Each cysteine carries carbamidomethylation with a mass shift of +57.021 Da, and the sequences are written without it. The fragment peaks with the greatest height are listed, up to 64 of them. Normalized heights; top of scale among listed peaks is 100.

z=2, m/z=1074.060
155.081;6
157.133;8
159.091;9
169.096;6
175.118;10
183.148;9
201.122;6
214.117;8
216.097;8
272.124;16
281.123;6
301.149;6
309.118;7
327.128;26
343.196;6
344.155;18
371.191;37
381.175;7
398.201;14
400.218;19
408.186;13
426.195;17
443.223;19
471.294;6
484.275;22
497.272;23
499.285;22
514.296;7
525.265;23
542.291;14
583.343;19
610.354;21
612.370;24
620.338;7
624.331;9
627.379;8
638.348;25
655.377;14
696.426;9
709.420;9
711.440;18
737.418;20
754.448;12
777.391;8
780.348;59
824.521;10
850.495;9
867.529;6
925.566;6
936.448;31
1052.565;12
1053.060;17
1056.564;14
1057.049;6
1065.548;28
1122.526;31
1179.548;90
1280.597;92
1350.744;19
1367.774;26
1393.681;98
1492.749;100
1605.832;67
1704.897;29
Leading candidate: (carb)-KGDVVIVLTGWRPGSGFTNT
Confidence: 0.99
Chemical formula: C96H151N27O29; Calculated monoisotopic mass: 2146.1171 Da; From protein: Pyruvate kinase PKM (PKM, P14618); Order not fixed by the main ion series: K1-D3, P13-T20
Ions assigned: 1492.749: y14; 1393.681: y13; 1280.597: y12; 1179.548: y11; 1605.832: y15; 780.348: y8; 371.191: internal GDVV; 936.448: y9; 1122.526: y10; 1704.897: y16; 1065.548: prec-NH3++; 1367.774: b12; 327.128: b3-NH3; 638.348: b6-NH3; 525.265: b5-NH3; 737.418: b7-NH3; 443.223: b4; 1350.744: b12-NH3; 344.155: b3; 426.195: b4-NH3; 272.124: internal GDV; 655.377: b6; 542.291: b5; 754.448: b7; 159.091: imm(W); 850.495: b8-NH3; 216.097: y2-H2O; 627.379: a6; 514.296: a5; 867.529: b8; 155.081: internal PG

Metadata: Source organism: Homo sapiens. Conditions of this sample: material: glioblastoma cell line cells. The technique used to fragment the peptides was HCD.